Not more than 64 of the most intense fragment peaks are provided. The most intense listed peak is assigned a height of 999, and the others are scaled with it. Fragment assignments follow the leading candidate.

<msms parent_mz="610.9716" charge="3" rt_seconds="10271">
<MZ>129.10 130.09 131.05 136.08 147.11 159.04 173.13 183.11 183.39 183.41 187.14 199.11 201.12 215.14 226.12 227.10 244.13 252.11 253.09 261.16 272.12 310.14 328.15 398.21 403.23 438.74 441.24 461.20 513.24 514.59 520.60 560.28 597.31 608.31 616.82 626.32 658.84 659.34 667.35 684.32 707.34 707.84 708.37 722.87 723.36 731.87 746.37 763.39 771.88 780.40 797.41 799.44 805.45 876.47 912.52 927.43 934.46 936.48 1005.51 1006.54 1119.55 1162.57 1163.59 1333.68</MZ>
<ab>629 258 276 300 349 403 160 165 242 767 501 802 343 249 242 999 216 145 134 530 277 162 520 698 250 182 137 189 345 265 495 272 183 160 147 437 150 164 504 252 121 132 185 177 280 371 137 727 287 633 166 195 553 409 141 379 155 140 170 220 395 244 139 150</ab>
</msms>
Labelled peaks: y1-H2O (129.10), y1-NH3 (130.09), a1 (131.05), y1 (147.11), b1 (159.04), internal-TL-CO (187.14), internal-PE-CO (199.11), internal-TL (215.14), internal-PE (227.10), a2 (244.13), internal-HN (252.11), internal-DH (253.09), y2 (261.16), b2 (272.12), internal-PET-H2O (310.14), internal-PET (328.15), y3 (398.21), y7²⁺ (438.74), internal-LPET (441.24), y4 (513.24), y13³⁺ (520.60), y9²⁺ (560.28), y5-H2O (608.31), y10²⁺ (616.82), y5 (626.32), y11²⁺ (667.35), internal-PETLNE (684.32), y12-H2O²⁺ (722.87), y12-NH3²⁺ (723.36), y12²⁺ (731.87), y6 (763.39), y13-NH3²⁺ (771.88), y13²⁺ (780.40), y7 (876.47), y8 (1005.51), y9 (1119.55), y11 (1333.68)
Possible peptides:
#1 [+43.0058]-DLPETLNELHLDHNK (prob. 99%)
Modifications: carbamylation on the N-terminus
Chemical formula: C78H123N23O28
Theoretical neutral mass: 1829.8908 Da
Intensity explained: 68%
Bonds covered: 14 of 14
Protein match: Biglycan (BGN, P21810)
Protein positions: 226-240
Precursor neutral mass: 1829.893 Da

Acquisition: The material is from Homo sapiens. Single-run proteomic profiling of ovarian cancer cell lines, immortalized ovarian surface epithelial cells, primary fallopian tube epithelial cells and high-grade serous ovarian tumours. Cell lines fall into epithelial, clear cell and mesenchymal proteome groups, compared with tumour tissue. Conditions of this sample: material: high-grade serous ovarian tumour tissue; clinical group: high-grade serous ovarian cancer. The digesting enzyme was trypsin. The method of fragmentation was HCD.